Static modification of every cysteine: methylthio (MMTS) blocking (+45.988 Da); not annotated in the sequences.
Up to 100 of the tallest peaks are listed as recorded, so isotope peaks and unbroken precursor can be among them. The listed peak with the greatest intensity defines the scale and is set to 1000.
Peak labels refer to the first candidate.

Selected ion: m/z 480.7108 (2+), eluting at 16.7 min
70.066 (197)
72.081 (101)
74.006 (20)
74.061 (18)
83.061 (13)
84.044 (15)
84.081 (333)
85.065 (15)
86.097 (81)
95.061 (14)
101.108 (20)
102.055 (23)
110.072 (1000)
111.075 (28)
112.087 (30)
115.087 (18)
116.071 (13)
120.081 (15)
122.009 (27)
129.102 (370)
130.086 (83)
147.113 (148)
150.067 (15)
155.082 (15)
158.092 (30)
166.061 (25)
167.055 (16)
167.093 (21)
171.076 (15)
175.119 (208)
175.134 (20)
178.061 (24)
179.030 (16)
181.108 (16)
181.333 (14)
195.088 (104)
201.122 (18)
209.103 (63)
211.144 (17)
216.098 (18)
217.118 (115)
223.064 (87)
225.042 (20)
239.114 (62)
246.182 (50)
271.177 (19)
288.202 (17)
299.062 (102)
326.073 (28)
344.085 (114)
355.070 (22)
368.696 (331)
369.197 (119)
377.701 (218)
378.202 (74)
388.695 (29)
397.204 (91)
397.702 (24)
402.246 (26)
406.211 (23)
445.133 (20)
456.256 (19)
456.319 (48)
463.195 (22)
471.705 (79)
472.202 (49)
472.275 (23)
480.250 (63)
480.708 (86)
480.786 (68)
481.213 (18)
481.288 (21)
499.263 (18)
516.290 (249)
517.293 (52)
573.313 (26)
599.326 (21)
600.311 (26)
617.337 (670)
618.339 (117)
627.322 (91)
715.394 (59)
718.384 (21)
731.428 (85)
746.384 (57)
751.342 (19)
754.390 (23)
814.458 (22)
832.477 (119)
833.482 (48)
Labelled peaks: 110.07 (imm. H); 617.34 (y5); 368.70 (y6-H2O^2+); 516.29 (y4); 377.70 (y6^2+); 175.12 (y1); 369.20 (y6-H2O^2+ 13C); 618.34 (y5 13C); 344.09 (b3); 195.09 (int(GH)); 397.20 (y7-H2O^2+); 480.71 (p^2+); 86.10 (imm. L/I); 471.71 (p-H2O^2+); 378.20 (y6^2+ 13C); 239.11 (int(HT)); 517.29 (y4 13C); 472.20 (p-H2O^2+ 13C); 112.09 (imm. R-NH3); 158.09 (y1-NH3); 111.08 (imm. H 13C); 326.07 (b3-H2O); 122.01 (a1); 402.25 (y3); 600.31 (y5-NH3); 397.70 (y7-H2O^2+ 13C); 406.21 (y7^2+); 754.39 (y6); 167.09 (int(GH-CO)); 599.33 (y5-H2O); 445.13 (b4); 271.18 (y2-NH3); 74.06 (imm. T); 481.21 (p^2+ 13C); 216.10 (int(TN)); 499.26 (y4-NH3); 288.20 (y2); 179.03 (a2)
Possible sequences: {"CGHTNNLR": "very high"}
PTMs: only the fixed ones
Molecular formula: C36H61N15O12S2
Monoisotopic mass: 959.4066 Da
Mass error: +0.5 ppm
Intensity explained: 59%
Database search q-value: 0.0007
Taxon: Homo sapiens

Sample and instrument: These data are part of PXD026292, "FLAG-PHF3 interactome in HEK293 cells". Organism(s): Homo sapiens. The sample: strain: HEK293T; material: cells (anti-FLAG immunoprecipitate); treatment: empty vector control; time: 48 h after transfection; extract: glycine eluate, trypsin digest. Proteins were proteolysed with trypsin. Instrument: Q Exactive; fragmentation: HCD.